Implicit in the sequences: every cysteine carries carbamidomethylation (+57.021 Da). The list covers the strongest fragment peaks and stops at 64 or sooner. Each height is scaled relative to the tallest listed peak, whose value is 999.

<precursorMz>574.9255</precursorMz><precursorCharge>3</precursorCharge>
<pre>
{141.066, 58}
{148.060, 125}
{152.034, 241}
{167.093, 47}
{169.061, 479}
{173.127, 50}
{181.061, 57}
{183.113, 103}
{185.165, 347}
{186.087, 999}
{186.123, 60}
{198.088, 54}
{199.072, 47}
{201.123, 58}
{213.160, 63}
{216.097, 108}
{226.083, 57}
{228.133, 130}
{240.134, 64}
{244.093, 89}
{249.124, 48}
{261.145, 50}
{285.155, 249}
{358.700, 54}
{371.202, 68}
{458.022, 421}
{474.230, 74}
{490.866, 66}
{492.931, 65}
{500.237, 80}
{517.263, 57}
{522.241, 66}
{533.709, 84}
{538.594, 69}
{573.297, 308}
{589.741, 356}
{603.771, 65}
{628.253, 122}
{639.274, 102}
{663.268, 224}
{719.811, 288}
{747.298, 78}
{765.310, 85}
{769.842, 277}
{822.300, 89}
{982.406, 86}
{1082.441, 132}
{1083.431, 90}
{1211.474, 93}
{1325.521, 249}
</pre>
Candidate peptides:
  GQVINETSQ[+0.9840]HHDDLE, probability 0.90
  GQVIN[+0.9840]ETSQHHDDLE, probability 0.10
Theoretical neutral mass: 1721.7493 Da
Precursor mass error: +3.1 ppm
Intensity explained: 54%
Species: Homo sapiens
Observed mass: 1721.755 Da
Residues whose order the peaks leave open: G1-Q2, T7-Q9, H11-D13
Marked peaks (first sequence): y1+ (148.060), b2-NH3+ (169.061), VI-CO internal (185.165), b2+ (186.087), VI internal (213.160), NE-CO internal (216.097), NE-H2O internal (226.083), QV internal (228.133), NE internal (244.093), y2+ (261.145), b3+ (285.155), y5+ (628.253), y11++ (663.268), y12++ (719.811), y6-H2O+ (747.298), y6+ (765.310), y9+ (1082.441), y10+ (1211.474), y11+ (1325.521)

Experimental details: Source organism: Homo sapiens. Sample conditions: strain: U2OS; material: whole cell lysate; method: SILAC (light vs heavy arginine), Q Exactive Top10 DDA. Precursors were fragmented using HCD.